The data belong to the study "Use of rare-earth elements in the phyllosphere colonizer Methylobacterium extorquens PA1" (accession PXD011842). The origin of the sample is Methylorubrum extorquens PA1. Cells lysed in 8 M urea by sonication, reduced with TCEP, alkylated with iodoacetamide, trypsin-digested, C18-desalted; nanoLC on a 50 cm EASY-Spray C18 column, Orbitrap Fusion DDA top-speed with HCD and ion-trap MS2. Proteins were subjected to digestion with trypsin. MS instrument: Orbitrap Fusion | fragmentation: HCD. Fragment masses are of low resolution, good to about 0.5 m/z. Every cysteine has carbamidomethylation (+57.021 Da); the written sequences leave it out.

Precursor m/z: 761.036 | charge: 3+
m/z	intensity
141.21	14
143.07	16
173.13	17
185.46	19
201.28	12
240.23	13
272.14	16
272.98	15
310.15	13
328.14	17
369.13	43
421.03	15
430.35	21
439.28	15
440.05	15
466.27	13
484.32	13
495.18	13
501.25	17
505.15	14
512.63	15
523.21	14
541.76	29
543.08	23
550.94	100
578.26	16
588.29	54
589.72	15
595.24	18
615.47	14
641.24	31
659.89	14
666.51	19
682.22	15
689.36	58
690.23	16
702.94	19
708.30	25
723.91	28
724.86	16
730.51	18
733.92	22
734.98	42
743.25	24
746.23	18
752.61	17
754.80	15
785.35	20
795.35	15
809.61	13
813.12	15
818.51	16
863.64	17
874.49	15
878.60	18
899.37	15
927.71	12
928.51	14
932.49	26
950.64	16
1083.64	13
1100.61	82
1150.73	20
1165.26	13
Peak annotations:
272.14	y2 +PR
430.35	y4 +SA
501.25	y5 +A
588.29	y6 +S
689.36	y7 +T
818.51	y8 +E
932.49	y9 +N
1100.61	y11 +PA
550.94	y11^2
615.47	y12^2 +E
734.98	y15^2 +PAA
173.13	b2 +TA
484.32	y5-NH3
690.23	y7 M+1
Candidate: TAPETIAEPAAEPANETSASAPR (near certain)
Modified residues: none | Elemental formula: C95H153N27O38 | Calculated monoisotopic mass: 2280.0870 Da | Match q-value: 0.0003 | Species: Methylorubrum extorquens | Precursor neutral mass: 2280.086 Da | Order not shown by the fragments: T1-A2, P3-E8, P9-A11, P13-A14, S20-A21, P22-R23